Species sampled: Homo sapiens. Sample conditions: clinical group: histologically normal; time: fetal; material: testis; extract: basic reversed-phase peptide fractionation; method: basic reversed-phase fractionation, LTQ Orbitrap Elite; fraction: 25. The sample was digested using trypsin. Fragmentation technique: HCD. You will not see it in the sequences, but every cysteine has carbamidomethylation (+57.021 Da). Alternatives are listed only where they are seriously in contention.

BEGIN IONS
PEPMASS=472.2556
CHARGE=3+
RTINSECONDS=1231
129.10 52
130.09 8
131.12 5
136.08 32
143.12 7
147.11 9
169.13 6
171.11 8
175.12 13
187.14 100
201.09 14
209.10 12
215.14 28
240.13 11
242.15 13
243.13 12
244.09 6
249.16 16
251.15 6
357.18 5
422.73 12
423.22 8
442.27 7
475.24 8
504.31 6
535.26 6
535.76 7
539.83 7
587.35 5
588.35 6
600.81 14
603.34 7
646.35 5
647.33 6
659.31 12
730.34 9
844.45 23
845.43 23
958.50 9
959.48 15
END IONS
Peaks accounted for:
147.11	y1
646.35	y5
844.45	y7
422.73	y7^2+
959.48	y8
600.81	y10^2+
215.14	b2
129.10	y1-H2O
130.09	y1-NH3
535.26	y9-H2O^2+
535.76	y9-NH3^2+
187.14	a2
242.15	IQ internal
244.09	QN(+0.98) internal
357.18	IQN(+0.98) internal
Likeliest peptide: TIIQN(+0.98)PTDQQKK, weak, 50%; TIIQNPTDQQ(+0.98)KK, very weak, 20%; TIIQNPTDQ(+0.98)QKK, very weak, 10%; TIIQ(+0.98)NPTDQQKK, very weak, 10%
Protein match: Proliferation-associated protein 2G4 (PA2G4, Q9UQ80) | Residues: 200-211 | Precursor neutral mass: 1413.745 Da